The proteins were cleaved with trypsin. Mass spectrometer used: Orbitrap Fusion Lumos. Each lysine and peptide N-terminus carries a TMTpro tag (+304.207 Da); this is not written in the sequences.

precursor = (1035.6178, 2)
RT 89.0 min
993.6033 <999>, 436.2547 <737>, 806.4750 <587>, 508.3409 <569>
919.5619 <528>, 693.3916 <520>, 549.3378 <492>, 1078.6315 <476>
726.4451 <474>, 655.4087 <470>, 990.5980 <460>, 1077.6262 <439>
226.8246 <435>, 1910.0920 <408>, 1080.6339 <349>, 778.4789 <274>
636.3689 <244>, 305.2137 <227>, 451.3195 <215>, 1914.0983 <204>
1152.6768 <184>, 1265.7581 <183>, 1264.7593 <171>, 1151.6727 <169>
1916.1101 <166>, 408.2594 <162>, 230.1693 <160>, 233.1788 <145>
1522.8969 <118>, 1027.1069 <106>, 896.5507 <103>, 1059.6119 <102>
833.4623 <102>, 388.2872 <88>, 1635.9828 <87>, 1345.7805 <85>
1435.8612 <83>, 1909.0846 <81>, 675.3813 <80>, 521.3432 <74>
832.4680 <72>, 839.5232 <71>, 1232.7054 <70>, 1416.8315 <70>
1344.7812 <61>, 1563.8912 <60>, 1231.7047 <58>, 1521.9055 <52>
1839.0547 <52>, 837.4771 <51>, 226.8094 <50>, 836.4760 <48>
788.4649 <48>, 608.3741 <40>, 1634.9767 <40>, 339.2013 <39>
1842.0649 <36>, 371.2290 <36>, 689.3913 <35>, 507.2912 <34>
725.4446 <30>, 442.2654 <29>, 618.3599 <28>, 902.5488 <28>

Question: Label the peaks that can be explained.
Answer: intact tag (305.21), PGIA internal (339.20), ISGI internal (371.23), a1 (408.26), b1 (436.25), y1 (451.32), y2 (508.34), a2 (521.34), b2 (549.34), a3 (608.37), b3-H2O (618.36), b3 (636.37), y3 (655.41), b4-H2O (675.38), b4 (693.39), y4 (726.45), a5 (778.48), b5-H2O (788.46), b5 (806.48), y5 (839.52), y6 (896.55), b6 (919.56), b7 (990.60), y7 (993.60), precursor-NH3^2+ (1027.11), b8-H2O (1059.61), b8 (1077.63), b8 13C (1078.63), y8 (1080.63), y9 (1151.67), y9 13C (1152.68), b10 (1231.70), b10 13C (1232.71), y10 (1264.76), y10 13C (1265.76), b11 (1344.78), b11 13C (1345.78), y13 (1521.91), y14 (1634.98)

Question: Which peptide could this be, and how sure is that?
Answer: MISGILASPGIAFGK
Reliability: 99%

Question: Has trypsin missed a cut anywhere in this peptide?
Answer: It has none.

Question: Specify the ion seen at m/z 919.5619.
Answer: You are looking at b6 at m/z 919.5619, which corresponds to the first 6 residues (MISGIL), charge 1+.